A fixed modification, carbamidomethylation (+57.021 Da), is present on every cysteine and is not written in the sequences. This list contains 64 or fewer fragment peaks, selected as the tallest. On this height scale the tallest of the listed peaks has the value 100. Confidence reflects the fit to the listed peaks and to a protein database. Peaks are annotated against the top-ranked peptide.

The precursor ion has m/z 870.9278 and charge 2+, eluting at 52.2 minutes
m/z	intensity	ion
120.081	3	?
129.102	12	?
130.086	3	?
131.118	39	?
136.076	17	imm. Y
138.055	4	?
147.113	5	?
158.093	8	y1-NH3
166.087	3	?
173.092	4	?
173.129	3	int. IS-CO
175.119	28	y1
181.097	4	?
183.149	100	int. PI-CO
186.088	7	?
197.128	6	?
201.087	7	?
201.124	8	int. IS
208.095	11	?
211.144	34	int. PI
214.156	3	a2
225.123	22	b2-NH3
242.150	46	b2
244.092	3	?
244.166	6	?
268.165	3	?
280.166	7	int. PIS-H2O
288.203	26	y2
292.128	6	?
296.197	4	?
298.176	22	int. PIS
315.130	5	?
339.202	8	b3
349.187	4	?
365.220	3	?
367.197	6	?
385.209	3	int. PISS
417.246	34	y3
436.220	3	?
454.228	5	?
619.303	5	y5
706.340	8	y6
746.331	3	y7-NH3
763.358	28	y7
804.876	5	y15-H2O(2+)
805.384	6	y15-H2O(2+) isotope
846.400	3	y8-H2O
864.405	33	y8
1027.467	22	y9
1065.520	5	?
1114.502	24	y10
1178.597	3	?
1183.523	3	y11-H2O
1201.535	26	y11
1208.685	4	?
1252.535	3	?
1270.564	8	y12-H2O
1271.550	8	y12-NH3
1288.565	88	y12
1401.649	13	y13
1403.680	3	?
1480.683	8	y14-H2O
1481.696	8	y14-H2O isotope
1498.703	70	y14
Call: IQPISSSYTGSSDELR with an M+1 precursor
How sure: 90%
Modifications: none | Molecular formula: C73H118N20O29 | Intensity explained: 81% | Residues whose order the peaks leave open: I1-Q2, S12-D13

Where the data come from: Organism(s): Treponema denticola ATCC 35405. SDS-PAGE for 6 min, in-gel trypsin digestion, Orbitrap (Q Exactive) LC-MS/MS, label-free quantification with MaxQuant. The sample: strain: ATCC 35405. Proteolysis was carried out with trypsin. MS/MS acquired on Q Exactive.